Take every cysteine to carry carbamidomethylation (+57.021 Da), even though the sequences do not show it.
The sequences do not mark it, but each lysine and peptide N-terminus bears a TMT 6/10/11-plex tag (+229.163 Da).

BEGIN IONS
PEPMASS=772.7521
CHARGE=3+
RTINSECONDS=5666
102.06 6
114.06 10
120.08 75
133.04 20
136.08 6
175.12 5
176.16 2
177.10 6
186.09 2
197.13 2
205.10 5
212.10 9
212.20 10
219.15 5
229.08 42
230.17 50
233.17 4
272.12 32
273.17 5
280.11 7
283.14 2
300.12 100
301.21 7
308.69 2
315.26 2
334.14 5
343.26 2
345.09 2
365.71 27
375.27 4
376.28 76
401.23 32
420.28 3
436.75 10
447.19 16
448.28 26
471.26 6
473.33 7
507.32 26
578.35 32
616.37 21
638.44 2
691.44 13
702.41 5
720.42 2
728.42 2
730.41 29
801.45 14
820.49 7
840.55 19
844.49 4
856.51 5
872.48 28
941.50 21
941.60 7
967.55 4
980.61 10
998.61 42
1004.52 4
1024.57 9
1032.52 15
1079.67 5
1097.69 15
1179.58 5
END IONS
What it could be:
  AFPANAACFLGFEIAMK	0.99
Formula: C102[13C]8H168N22[15N]2O26S2; Precursor error: +5.7 ppm; Matched intensity: 50%; Bond coverage: 15 of 16; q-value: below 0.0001; Species: Mus musculus
Ion assignments:
  102.06 immonium E
  120.08 immonium F
  133.04 immonium C(cam)
  230.17 cleaved tag
  283.14 internal PAN
  301.21 b1
  334.14 internal GFE
  376.28 y1
  420.28 a2
  448.28 b2
  507.32 y2
  578.35 y3
  616.37 b4
  691.44 y4
  702.41 a5
  730.41 b5
  801.45 b6
  820.49 y5
  844.49 a7
  872.48 b7
  967.55 y6
  1004.52 a8
  1024.57 y7
  1032.52 b8
  1179.58 b9

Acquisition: The sample originates from Mus musculus. Cleaved with trypsin. Instrument = Q Exactive HF.